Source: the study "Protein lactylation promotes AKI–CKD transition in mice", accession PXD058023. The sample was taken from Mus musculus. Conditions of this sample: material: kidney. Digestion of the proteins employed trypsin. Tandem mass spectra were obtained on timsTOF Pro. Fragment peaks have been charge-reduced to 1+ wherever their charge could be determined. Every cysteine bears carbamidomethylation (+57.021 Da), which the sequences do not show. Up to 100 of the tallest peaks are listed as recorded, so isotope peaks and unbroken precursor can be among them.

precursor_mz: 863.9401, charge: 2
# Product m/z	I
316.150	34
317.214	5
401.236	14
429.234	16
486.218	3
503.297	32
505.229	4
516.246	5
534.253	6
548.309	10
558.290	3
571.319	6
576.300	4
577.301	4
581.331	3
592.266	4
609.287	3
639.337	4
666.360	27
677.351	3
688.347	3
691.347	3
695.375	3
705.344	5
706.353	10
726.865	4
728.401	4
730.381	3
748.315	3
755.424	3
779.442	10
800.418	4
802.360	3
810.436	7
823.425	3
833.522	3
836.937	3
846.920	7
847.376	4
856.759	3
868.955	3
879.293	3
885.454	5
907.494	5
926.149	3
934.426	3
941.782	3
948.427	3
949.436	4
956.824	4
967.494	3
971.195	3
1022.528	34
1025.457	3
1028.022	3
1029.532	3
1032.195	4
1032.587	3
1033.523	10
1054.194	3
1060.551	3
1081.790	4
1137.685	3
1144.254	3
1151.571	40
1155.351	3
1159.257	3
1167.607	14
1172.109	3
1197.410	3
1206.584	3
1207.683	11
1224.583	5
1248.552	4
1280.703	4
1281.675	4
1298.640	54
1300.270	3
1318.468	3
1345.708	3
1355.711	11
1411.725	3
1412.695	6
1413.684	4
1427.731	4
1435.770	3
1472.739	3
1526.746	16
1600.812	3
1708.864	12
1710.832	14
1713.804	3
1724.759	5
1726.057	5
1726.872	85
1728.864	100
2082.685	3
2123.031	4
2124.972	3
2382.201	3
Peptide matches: {"SLDIFEDQLYWVAK": 0.99}
Modified residues: none
Chemical formula: C82H119N17O24
Theoretical neutral mass: 1725.8614 Da
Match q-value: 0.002
Taxon: Mus musculus
Observed mass: 1725.866 Da
Stretches of unproven order: S1-L2, V12-K14
Annotation:
ion	m/z
b3	316.150
y3	317.214
a4	401.236
b4	429.234
int(EDQL)	486.218
y4	503.297
int(DIFE)	505.229
a5	548.309
b5-H2O	558.290
b5	576.300
y5	666.360
a6	677.351
b6	705.344
y6	779.442
b7-H2O	802.360
y7	907.494
b8	948.427
y8	1022.528
y9	1151.571
b10	1224.583
y10	1298.640
y11	1411.725
y12	1526.746
prec	1726.872